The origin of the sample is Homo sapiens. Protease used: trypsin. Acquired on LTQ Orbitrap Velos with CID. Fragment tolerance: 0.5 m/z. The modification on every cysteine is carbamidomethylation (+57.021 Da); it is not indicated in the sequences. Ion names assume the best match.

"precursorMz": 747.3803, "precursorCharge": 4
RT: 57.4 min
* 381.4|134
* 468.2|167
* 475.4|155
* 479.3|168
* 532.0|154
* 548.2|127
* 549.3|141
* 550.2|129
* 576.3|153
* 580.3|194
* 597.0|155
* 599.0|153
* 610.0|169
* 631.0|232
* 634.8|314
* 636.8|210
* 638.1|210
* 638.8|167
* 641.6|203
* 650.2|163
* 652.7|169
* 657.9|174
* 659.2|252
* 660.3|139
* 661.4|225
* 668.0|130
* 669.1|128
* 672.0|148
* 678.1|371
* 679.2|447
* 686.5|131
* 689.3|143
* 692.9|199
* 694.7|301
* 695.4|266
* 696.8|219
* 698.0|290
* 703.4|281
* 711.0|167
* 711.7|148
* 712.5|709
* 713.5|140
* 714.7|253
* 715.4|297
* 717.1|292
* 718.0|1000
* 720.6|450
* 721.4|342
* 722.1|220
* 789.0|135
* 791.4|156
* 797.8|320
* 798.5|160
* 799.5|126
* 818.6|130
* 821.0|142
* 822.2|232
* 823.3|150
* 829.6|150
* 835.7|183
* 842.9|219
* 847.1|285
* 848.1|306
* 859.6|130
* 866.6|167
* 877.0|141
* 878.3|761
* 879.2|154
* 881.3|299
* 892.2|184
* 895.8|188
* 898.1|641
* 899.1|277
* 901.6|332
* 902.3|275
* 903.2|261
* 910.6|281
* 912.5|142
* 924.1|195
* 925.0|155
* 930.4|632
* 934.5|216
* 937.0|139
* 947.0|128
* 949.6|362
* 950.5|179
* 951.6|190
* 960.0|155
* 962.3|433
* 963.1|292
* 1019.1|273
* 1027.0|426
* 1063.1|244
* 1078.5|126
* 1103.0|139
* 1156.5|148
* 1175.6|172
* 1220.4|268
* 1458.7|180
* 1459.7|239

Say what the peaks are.
549.3 = y4; 678.1 = y5; 791.4 = y6; 949.6 = y8; 1078.5 = y9; 1458.7 = y13; 797.8 = y14++; 898.1 = y16++; 962.3 = y17++; 1027.0 = y18++; 878.3 = y24+++; 930.4 = y26+++; 548.2 = b6; 934.5 = b10; 597.0 = b12++; 696.8 = b14++; 1175.6 = b12-NH3; 950.5 = y8 isotope

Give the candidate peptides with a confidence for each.
TPGVGK(+8.01)EDAAEETVK(+8.01)PGPEEGTLEK(+8.01)EEK(+8.01) (99%)

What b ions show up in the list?
b6, b10, b12 and b14.

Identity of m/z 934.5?
At m/z 934.5 the ion is b10, which denotes the first 10 residues (TPGVGKEDAA), charge 1+.

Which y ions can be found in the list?
y4, y5, y6, y8, y9, y13, y14, y16, y17, y18, y24 and y26.